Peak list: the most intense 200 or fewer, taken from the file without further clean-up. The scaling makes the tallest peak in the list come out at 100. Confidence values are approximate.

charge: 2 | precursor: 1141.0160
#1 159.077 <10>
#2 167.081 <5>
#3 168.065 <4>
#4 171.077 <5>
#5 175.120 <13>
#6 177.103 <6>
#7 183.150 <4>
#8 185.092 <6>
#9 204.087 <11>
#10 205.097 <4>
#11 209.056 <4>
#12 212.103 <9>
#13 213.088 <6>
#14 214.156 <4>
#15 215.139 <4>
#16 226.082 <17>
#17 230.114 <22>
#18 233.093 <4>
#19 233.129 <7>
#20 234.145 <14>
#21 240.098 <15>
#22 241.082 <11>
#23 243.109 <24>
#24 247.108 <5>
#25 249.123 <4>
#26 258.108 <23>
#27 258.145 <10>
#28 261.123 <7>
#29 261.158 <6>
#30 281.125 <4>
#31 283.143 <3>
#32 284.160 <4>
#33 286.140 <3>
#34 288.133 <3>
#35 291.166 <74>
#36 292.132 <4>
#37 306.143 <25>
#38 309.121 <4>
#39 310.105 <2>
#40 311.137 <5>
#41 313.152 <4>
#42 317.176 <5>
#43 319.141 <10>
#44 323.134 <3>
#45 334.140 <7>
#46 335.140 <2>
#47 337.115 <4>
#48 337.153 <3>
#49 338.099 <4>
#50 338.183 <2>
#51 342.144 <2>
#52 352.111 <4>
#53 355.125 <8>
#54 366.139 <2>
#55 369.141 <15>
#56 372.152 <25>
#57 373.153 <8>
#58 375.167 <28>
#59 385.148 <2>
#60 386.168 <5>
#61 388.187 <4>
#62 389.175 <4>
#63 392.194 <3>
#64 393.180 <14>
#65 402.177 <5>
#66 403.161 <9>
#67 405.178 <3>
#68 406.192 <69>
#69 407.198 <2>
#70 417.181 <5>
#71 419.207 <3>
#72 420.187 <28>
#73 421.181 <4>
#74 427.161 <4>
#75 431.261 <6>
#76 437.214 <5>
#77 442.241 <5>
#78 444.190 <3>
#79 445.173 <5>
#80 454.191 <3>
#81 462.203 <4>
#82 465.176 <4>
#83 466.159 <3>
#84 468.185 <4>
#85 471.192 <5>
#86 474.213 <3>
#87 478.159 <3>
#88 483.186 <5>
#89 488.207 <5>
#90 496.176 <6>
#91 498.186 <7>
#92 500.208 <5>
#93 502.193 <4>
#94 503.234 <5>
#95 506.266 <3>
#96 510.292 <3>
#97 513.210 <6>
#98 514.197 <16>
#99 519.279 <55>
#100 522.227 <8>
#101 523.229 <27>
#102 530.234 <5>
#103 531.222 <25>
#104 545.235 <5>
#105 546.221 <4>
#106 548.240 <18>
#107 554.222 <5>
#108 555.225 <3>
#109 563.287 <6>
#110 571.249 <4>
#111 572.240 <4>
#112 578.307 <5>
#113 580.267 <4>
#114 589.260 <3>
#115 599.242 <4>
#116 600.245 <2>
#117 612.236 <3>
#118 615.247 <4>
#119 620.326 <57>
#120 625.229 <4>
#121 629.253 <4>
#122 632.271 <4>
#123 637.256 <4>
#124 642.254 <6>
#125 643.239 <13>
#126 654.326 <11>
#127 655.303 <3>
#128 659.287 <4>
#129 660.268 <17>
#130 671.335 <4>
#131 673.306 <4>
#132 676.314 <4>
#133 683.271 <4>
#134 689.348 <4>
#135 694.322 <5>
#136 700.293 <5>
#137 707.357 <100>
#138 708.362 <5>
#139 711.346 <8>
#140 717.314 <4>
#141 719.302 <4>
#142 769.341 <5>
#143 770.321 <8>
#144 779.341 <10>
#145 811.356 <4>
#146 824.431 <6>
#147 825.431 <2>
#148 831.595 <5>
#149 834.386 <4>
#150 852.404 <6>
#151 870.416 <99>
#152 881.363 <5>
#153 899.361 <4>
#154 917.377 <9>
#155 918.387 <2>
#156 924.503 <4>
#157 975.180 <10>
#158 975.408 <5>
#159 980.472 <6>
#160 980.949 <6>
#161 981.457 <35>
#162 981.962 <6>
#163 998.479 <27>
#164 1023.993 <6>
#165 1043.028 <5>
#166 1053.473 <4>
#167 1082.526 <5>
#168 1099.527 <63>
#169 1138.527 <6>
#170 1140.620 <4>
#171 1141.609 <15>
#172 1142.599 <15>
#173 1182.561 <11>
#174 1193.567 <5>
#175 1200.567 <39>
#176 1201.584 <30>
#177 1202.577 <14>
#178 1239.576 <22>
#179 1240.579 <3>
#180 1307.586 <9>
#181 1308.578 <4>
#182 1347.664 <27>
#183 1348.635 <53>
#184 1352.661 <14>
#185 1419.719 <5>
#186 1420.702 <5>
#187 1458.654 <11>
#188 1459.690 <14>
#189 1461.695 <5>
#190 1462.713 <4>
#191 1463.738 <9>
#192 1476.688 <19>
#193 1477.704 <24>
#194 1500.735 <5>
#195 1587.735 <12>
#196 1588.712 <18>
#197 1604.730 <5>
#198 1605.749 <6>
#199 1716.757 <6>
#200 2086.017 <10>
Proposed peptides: {"TGFNQEQEFTTQYSTLDGSK": "firm, 99%"}
Modifications: none | Molecular formula: C98H145N25O38 | Theoretical neutral mass: 2280.0182 Da | Error: -0.3 ppm | Intensity explained: 53% | Backbone bonds with an ion: 16 of 19 | From protein: Transforming growth factor-beta-induced protein ig-h3 (A0A3Q0KT37) | Residues: 447-466 | Taxon: Schistosoma mansoni
Peak identities: 159.077 = b2, 177.103 = internal GF-CO, 205.097 = internal GF, 212.103 = internal TQ-H2O, 215.139 = internal TL, 230.114 = internal TQ, 234.145 = y2, 240.098 = internal QE-H2O, 243.109 = internal NQ, 249.123 = internal FT, 258.108 = internal QE, 286.140 = internal LDG, 288.133 = b3-H2O, 291.166 = y3, 306.143 = b3, 319.141 = internal GFN, 372.152 = internal NQE, 373.153 = internal NQE isotope, 375.167 = internal TQY-H2O, 386.168 = internal QEQ, 388.187 = y4-H2O, 392.194 = a4, 393.180 = internal TQY, 402.177 = b4-H2O, 403.161 = b4-NH3, 405.178 = internal QEF, 406.192 = y4, 407.198 = y4 isotope, 420.187 = b4, 500.208 = internal NQEQ, 519.279 = y5, 530.234 = b5-H2O, 531.222 = b5-NH3, 548.240 = b5, 620.326 = y6, 660.268 = b6-NH3, 689.348 = y7-H2O, 707.357 = y7, 708.362 = y7 isotope, 852.404 = y8-H2O, 870.416 = y8, 980.472 = y9-H2O, 981.457 = y9-NH3, 998.479 = y9, 1053.473 = y18-NH3 2+, 1099.527 = y10, 1182.561 = y11-H2O, 1200.567 = y11, 1476.688 = y13, 1477.704 = y13 isotope, 1587.735 = y14-NH3, 1604.730 = y14, 1716.757 = y15-NH3

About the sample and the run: Material from Schistosoma mansoni was analysed. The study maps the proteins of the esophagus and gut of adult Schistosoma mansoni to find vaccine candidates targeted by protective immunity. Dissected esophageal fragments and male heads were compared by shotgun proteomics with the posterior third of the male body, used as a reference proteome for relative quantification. The protease used was trypsin.